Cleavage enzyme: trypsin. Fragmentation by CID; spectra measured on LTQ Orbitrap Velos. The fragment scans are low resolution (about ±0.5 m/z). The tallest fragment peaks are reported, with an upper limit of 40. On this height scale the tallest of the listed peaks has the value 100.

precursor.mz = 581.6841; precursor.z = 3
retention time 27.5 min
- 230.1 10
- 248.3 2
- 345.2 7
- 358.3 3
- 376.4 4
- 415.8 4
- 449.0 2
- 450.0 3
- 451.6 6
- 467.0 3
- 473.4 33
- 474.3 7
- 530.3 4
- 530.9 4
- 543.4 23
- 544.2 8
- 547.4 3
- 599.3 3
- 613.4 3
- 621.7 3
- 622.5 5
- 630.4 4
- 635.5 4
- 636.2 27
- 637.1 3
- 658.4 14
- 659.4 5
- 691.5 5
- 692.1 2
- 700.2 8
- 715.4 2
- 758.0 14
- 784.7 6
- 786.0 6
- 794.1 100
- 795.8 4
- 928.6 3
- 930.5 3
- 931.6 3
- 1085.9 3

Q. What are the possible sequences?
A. [+229.1629]-DQGQPSAK[+229.1629]PK[+229.1629] (prob. 0.99)

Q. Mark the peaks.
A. y1 376.4, y3++ 415.8, y6++ 543.4, y9++ 700.2, b1 345.2, b3 530.3, b4 658.4, y1-H2O 358.3, a4 630.4, y2 or b2 473.4, y8++ or b8++ 636.2, b4 M+1 659.4

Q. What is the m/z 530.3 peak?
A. Ion b3 is the peak at m/z 530.3: the first 3 residues (DQG), charge 1+.

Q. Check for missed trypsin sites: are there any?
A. There are none.

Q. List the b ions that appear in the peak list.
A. b1, b3 and b4.

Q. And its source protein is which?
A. Transcription initiation factor IIF subunit alpha (PCAL00307_LOCUS7249, A0A7S3ZS74), residues 170 to 179.